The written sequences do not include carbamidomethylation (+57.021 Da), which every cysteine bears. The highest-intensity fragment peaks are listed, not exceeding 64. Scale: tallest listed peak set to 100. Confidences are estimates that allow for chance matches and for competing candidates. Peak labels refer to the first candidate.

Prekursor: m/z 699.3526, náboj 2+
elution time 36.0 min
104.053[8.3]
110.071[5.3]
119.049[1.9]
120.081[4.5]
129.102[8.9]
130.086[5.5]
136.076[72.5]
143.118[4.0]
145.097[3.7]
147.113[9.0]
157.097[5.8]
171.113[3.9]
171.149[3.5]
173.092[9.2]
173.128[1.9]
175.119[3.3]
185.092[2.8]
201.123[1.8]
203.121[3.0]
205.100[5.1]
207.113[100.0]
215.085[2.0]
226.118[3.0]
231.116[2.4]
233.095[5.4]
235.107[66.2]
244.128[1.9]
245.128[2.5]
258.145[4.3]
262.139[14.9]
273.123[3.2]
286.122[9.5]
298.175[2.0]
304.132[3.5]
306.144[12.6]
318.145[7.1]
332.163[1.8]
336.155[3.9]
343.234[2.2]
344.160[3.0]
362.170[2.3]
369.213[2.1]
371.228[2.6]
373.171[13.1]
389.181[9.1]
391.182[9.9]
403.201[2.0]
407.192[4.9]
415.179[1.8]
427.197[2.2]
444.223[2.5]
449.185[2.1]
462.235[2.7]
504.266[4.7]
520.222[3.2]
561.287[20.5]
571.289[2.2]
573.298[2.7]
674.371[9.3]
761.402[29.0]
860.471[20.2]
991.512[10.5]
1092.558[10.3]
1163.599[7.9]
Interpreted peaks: Imm-M 104.053 | y1-H2O 129.102 | y1-NH3 130.086 | Imm-Y 136.076 | LG-CO internal 143.118 | AT-CO internal 145.097 | y1 147.113 | LG internal 171.113 | AT internal 173.092 | SL-CO internal 173.128 | SL internal 201.123 | MV-CO internal 203.121 | TM-CO internal 205.100 | a2 207.113 | TM-H2O internal 215.085 | MV internal 231.116 | TM internal 233.095 | b2 235.107 | y2-H2O 244.128 | SLG internal 258.145 | y2 262.139 | ATM-H2O internal 286.122 | ATM internal 304.132 | b3 306.144 | YAT-H2O internal 318.145 | TMV internal 332.163 | YAT internal 336.155 | SLGI internal 371.228 | y3-H2O 373.171 | b4-H2O 389.181 | y3 391.182 | ATMV internal 403.201 | b4 407.192 | GIED internal 415.179 | y4 504.266 | b5-H2O 520.222 | y5 561.287 | y11-H2O^2 573.298 | y6 674.371 | y7 761.402 | y8 860.471 | y9 991.512 | y10 1092.558 | y11 1163.599
Top candidate: AYATMVSLGIEDK
ID confidence: near certain
Alternative assignments: none in contention
Formula: C61H100N14O21S
Calculated mass: 1396.6908 Da
Precursor error: -0.1 ppm
Explained intensity: 90%
Bonds covered: 11 of 12
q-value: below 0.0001
Taxon: Aliivibrio salmonicida
Observed mass: 1396.691 Da

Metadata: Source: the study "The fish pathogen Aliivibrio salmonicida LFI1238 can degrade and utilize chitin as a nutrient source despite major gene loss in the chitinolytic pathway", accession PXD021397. The origin of the sample is Aliivibrio salmonicida LFI1238. The sample: strain: LFI1238; medium: minimal medium with 1% beta-chitin as sole carbon source; time: mid-exponential phase. Peptides were produced with trypsin as the protease. Instrument: Q Exactive, HCD.